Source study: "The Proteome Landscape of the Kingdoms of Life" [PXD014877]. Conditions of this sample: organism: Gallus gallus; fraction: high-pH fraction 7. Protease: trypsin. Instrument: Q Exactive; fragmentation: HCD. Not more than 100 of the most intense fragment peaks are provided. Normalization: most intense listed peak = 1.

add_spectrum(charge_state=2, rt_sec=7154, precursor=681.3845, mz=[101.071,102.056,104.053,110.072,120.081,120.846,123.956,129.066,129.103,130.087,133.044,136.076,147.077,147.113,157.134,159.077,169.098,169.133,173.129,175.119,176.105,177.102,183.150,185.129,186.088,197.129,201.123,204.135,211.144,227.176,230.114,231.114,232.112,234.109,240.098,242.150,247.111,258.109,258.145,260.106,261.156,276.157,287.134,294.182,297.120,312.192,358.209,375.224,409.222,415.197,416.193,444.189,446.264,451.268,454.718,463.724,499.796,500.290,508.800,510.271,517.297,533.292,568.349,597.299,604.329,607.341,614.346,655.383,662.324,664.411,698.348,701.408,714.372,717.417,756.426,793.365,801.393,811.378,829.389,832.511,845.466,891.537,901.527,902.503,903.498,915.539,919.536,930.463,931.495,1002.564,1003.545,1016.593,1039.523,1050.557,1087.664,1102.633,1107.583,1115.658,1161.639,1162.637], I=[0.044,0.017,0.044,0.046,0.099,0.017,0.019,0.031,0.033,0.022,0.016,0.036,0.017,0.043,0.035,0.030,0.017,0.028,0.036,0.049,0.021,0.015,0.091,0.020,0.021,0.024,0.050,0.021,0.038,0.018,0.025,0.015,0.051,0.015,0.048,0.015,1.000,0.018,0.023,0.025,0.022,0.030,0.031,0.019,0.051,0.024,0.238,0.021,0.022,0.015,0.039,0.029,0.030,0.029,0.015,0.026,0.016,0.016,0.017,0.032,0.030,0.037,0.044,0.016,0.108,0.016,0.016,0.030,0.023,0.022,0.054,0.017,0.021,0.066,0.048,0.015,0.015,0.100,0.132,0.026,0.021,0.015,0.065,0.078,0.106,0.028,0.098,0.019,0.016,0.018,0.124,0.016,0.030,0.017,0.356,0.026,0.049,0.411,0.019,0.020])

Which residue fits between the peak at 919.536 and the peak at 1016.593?
Here the gap is 97.057, a match for proline (P) with its residue mass of 97.053.

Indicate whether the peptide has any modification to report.
No modifications to list.

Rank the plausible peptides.
VTPRPLPASPVPM
Probability correct: 98%

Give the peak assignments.
imm M (104.053), a2 (173.129), b2 (201.123), y2 (247.111), internal PVP (294.182), b9-H2O++ (451.268), b10-H2O++ (499.796), b10-NH3++ (500.290), b10++ (508.800), b6 (664.411), y7 (698.348), b8 (832.511), a9 (891.537), b9-H2O (901.527), b9-NH3 (902.503), b9 (919.536), b10 (1016.593), a11 (1087.664), b11 (1115.658), y11 (1161.639), y11 isotope (1162.637)